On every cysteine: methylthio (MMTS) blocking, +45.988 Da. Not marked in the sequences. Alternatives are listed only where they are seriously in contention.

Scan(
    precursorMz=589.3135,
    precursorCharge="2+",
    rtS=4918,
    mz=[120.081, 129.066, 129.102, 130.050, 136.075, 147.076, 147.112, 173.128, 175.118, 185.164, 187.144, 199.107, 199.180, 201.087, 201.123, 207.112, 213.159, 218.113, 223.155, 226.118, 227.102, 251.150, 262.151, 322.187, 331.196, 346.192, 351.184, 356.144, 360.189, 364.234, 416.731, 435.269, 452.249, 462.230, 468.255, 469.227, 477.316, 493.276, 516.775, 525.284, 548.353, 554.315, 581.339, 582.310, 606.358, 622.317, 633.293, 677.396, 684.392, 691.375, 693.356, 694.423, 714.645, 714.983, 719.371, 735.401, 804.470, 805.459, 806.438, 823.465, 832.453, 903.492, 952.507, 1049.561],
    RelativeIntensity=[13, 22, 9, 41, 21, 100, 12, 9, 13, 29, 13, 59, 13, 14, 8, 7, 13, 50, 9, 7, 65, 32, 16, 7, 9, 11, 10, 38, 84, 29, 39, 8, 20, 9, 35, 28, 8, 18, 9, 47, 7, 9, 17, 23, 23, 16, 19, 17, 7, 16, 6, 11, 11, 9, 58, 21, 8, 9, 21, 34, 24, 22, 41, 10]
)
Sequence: GAPEEILHLAQ
Confidence in the match: 99%
Modified residues: none; Formula: C52H84N14O17; Precursor mass error: -1.2 ppm; Backbone bonds with an ion: 9 of 10; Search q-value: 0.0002; From protein: Plasma membrane ATPase (AXG93_3856s1110, A0A176VXJ0); Precursor neutral mass: 1176.612 Da; Peptide ends: one end was not made by the enzyme; Order not fixed by the main ion series: G1-A2
Matched peaks: y1 (147.076), internal PEEILH (719.371), y2 (218.113), y9 2+ (525.284), y8 (952.507), y1-NH3 (130.050), internal PEE (356.144), y4 (468.255), y7 (823.465), internal ILH (364.234), internal PEEI (469.227), internal PEEIL (582.310), b2 (129.066), y7-NH3 (806.438), internal EILH (493.276), y5 (581.339), y6-NH3 (677.396), y2-NH3 (201.087), y6 (694.423), y9 (1049.561), y7-H2O (805.459), y9-NH3 2+ (516.775), y3 (331.196), internal ILHL (477.316), internal LHLA (435.269), internal HLA (322.187), b3 (226.118)

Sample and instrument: Species sampled: Marchantia polymorpha. Proteins were cut into peptides with trypsin. The fragmentation method was HCD, and the measurements were made on Orbitrap Exploris 480.